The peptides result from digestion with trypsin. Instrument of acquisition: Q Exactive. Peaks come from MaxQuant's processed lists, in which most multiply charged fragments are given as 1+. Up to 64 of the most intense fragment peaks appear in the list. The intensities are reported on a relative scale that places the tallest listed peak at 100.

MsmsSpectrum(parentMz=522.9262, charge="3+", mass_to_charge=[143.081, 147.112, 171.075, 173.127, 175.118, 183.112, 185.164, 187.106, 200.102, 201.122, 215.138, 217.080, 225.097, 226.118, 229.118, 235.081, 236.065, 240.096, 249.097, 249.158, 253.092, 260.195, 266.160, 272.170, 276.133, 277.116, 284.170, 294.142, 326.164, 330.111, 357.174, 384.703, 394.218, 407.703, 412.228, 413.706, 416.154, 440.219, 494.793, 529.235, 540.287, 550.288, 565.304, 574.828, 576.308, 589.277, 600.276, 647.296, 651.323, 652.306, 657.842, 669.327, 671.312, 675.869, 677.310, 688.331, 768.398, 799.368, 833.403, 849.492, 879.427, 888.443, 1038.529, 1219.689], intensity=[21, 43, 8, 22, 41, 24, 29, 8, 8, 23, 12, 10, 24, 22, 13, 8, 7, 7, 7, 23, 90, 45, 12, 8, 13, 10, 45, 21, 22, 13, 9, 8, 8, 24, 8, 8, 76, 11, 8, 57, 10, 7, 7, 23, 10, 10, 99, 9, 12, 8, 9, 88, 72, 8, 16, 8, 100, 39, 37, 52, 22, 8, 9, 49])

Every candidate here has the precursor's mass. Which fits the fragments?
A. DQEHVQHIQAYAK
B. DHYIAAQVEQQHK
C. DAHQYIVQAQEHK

DHYIAAQVEQQHK (B).

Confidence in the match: 0.99
Annotation: 143.081 int. AA; 147.112 y1; 200.102 int. AQ; 201.122 int. VE-CO; 225.097 a2; 229.118 int. VE; 235.081 b2-H2O; 253.092 b2; 266.160 y2-H2O; 284.170 y2; 326.164 y5-H2O^2; 357.174 int. QVE; 384.703 y6^2; 394.218 y3-H2O; 412.228 y3; 416.154 b3; 440.219 y7-NH3^2; 529.235 b4; 540.287 y4; 576.308 y10^2; 600.276 b5; 651.323 y5-H2O; 652.306 y5-NH3; 657.842 y11^2; 669.327 y5; 671.312 b6; 768.398 y6; 799.368 b7; 879.427 y7-NH3; 1038.529 y9